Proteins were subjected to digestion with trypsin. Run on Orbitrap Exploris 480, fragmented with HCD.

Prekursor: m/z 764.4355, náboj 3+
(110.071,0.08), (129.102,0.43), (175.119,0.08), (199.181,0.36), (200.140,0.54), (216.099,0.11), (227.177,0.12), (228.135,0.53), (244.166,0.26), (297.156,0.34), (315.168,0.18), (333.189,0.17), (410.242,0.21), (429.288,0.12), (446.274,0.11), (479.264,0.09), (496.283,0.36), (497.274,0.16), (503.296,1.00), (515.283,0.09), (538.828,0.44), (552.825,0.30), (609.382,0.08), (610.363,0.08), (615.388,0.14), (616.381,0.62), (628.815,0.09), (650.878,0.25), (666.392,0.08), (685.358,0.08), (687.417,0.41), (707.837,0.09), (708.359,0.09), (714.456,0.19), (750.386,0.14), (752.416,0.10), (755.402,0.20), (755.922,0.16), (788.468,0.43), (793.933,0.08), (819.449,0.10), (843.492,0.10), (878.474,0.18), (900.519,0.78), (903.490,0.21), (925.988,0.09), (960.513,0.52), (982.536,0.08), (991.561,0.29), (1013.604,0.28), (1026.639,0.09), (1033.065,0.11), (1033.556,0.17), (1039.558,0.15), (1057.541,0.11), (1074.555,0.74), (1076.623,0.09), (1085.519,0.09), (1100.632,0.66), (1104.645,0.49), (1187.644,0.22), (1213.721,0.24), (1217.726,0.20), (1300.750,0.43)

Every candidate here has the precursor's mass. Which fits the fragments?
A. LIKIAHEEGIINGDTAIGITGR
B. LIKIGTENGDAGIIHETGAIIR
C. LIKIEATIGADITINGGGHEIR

LIKIAHEEGIINGDTAIGITGR, option A.

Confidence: 99%
Peak identities: imm(H) at 110.071, y1 at 175.119, a2 at 199.181, int(IN-CO) at 200.140, b2 at 227.177, int(IN) at 228.135, y3 at 333.189, y4 at 446.274, b9^2 at 496.283, y5 at 503.296, b10^2 at 552.825, y6 at 616.381, b12^2 at 666.392, y7 at 687.417, b14^2 at 752.416, y8 at 788.468, b15-H2O^2 at 793.933, y9 at 903.490, y10 at 960.513, b9 at 991.561, y20^2 at 1033.065, y11-NH3 at 1057.541, y11 at 1074.555, b10 at 1104.645, y12 at 1187.644, b11 at 1217.726